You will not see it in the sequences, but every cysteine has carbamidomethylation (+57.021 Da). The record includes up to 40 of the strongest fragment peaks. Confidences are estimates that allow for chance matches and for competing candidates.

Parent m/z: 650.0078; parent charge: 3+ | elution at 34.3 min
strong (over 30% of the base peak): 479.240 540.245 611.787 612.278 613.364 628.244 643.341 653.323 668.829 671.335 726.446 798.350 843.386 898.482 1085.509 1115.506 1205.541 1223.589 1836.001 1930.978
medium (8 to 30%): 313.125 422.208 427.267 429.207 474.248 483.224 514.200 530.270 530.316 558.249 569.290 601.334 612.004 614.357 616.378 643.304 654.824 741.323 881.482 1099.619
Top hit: DNAKDVAELEHLPGAAGIK [probable]
Modifications: none
Elemental formula: C84H138N24O29
Error: -2.4 ppm
Matched intensity: 24%
Protein: PyrC-1, dihydroorotase, multifunctional complex type protein (pyrC-1, Q57E74)
Position in protein: 131-149
Organism: Brucella abortus
Measured neutral mass: 1947.002 Da
Labelled peaks: {"613.364": "y(7)", "611.787": "b(11)^2", "843.386": "b(8)", "1085.509": "b(10)", "1205.541": "b(11)-NH3", "726.446": "y(8)", "643.304": "b(6)", "429.207": "b(4)"}

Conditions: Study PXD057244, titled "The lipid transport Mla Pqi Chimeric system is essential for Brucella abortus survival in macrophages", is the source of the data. Sample species: Brucella abortus. Sample conditions: material: cell lysate; extract: Strep-tag affinity pull-down of MpcA (MagStrep XT beads). Proteins were digested with trypsin. The instrument was timsTOF Pro.